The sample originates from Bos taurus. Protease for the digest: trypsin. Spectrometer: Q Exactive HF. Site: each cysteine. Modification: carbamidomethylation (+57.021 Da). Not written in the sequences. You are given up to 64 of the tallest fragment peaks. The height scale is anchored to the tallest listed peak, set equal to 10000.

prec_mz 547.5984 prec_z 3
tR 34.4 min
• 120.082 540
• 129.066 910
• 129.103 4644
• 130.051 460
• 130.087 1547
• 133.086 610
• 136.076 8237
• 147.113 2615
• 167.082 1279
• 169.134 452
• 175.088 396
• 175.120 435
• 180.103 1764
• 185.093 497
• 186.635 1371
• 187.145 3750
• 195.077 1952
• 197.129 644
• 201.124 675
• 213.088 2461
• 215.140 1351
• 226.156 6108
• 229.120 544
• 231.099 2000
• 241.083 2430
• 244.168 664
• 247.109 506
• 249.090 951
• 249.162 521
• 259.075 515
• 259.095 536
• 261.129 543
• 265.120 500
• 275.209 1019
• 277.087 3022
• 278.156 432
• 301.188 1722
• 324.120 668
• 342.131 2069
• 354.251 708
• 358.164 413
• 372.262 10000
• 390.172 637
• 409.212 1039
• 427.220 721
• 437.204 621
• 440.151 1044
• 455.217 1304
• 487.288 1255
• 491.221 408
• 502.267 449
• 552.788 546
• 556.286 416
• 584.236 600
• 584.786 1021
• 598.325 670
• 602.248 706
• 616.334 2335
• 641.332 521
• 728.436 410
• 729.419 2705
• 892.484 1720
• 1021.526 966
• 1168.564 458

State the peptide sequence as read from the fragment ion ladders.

With m/z 547.5984 and charge 3+, the precursor has a neutral mass of 1639.773 Da.

The y-ion series, read from the C-terminus, with a start of 19.018 (water plus a proton):
y1 147.113: +128.095 = K
y2 275.209: +128.096 = K
y3 372.262: +97.053 = P
y4 487.288: +115.026 = tentatively D
y5 616.334: +129.046 = E
y6 729.419: +113.085 = L/I
y7 892.484: +163.065 = Y
y8 1021.526: +129.042 = E
y9 1168.564: +147.038 = M(+15.99)
Taking the last y ion from MH+ leaves 472.22 = a gap of unknown composition

Combined: [472.22]M(ox)EYLE[115.026]PKK. These steps give only the mass of each gap. I and L are not distinguished.

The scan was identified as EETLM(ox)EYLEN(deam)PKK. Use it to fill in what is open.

- EETL: calculated 472.217, observed 472.22
- N(deam): calculated 115.027, observed 115.026
Peptide mass: 1639.765 Da (calculated).

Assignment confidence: almost certain, 99%
Fragment matches:
y1: 147.11
y2: 275.21
y3: 372.26
y3++: 186.64
y4: 487.29
y5: 616.33
y6: 729.42
y7: 892.48
y8: 1021.53
y9: 1168.56
y9++: 584.79
y10++: 641.33
b2: 259.10
y1-H2O: 129.10
y1-NH3: 130.09
y3-H2O: 354.25
y5-H2O: 598.33
y8-H2O++: 502.27
y9-CH4SO++: 552.79
b2-H2O: 241.08
b3-H2O: 342.13
b4-H2O: 455.22
b5-H2O: 602.25
a2: 231.10
int(N(deam)P-CO): 185.09
int(TL-CO): 187.15
int(TL-H2O): 197.13
int(N(deam)P): 213.09
int(TL): 215.14
int(PK): 226.16
int(M(ox)E-CO): 249.09
int(M(ox)E-H2O): 259.08
int(LM(ox)): 261.13
int(M(ox)E): 277.09
int(LEN(deam)): 358.16
int(LM(ox)E): 390.17
int(M(ox)EY): 440.15
int(ETLM(ox)): 491.22
imm(Y): 136.08